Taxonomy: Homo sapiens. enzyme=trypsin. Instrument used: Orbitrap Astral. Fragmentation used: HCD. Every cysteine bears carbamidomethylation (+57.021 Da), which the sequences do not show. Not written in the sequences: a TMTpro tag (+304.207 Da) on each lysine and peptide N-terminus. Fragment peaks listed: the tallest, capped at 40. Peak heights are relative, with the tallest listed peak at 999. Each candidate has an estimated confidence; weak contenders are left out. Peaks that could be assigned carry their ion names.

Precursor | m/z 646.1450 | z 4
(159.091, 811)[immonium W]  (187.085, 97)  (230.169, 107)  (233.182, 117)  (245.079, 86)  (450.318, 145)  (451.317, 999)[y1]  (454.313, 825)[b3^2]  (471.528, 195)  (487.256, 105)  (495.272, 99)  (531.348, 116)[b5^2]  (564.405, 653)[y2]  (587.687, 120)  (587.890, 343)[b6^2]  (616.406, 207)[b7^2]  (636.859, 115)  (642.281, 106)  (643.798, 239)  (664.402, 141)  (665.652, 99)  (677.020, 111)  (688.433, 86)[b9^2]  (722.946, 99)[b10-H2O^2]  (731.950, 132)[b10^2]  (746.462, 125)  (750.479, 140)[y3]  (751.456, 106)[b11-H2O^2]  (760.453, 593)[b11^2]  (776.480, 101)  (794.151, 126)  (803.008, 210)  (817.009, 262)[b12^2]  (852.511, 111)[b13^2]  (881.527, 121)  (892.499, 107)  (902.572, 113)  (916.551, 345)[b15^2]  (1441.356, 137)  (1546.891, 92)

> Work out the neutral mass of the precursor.
2580.551 Da, found by subtracting 1.00728 from the m/z and multiplying the difference by 4.

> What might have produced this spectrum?
LGKPGLGGSSGLAGAWLK
Conf.: 99%